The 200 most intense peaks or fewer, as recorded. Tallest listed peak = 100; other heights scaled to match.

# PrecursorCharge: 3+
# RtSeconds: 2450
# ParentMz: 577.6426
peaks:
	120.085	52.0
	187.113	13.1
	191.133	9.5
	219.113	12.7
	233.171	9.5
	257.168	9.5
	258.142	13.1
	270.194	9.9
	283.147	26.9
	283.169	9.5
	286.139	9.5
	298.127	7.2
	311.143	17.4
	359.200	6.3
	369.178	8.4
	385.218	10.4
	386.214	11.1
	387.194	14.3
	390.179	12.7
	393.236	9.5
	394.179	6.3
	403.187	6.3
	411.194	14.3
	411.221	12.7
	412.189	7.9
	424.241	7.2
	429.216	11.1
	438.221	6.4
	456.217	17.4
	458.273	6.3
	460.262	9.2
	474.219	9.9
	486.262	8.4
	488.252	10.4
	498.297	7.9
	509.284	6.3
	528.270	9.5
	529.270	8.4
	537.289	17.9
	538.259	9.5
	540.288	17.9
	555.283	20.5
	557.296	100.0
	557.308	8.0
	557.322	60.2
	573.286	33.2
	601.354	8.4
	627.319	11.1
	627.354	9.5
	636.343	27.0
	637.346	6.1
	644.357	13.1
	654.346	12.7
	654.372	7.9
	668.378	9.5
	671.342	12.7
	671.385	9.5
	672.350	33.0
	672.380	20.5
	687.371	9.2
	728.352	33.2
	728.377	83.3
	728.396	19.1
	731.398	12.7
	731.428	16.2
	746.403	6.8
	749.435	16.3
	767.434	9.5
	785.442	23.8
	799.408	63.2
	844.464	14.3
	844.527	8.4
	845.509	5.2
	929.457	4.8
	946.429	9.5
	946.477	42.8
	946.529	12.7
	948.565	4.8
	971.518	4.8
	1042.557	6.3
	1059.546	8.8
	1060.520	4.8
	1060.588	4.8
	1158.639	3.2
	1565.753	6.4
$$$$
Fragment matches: [(460.262, "y4"), (557.308, "y5"), (671.342, "y6"), (728.377, "y7"), (799.408, "y8"), (946.477, "y9"), (1059.546, "y10"), (1158.639, "y11"), (636.343, "y12++"), (187.113, "b2"), (403.187, "b4"), (573.286, "b6"), (672.350, "b7"), (785.442, "b8"), (1060.588, "b11"), (258.142, "y2-NH3"), (385.218, "y3-H2O"), (386.214, "y3-NH3"), (540.288, "y5-NH3"), (929.457, "y9-NH3"), (555.283, "b6-H2O"), (654.346, "b7-H2O"), (767.434, "b8-H2O"), (1042.557, "b11-H2O"), (644.357, "a7"), (286.139, "internal DGL"), (387.194, "internal TDGL"), (390.179, "internal FAGN"), (411.194, "internal PGQQ")]
Peptide call: VSTDGLVIFAGNPGQQK
Estimated confidence: almost certain, 99%
Not ruled out: none close
Modifications: none; Chemical formula: C76H123N21O25; Theoretical neutral mass: 1729.8999 Da; Error: +3.5 ppm; Share of listed intensity explained: 41%; Backbone bonds with an ion: 11 of 16; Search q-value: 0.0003; Neutral mass: 1729.906 Da; Stretches of unproven order: V1-S2, T3-D4, G14-K17

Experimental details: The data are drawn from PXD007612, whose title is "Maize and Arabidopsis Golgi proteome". The study covers Arabidopsis thaliana and Zea mays. The study compares the proteomes of ER and Golgi membranes isolated by flotation centrifugation from etiolated maize coleoptiles and young Arabidopsis leaves, focusing on cell wall synthesis enzymes. Maize Golgi membranes were further separated by free-flow electrophoresis into fractions to examine how the proteins are distributed across them. Enzyme: trypsin. Recorded on TripleTOF 5600.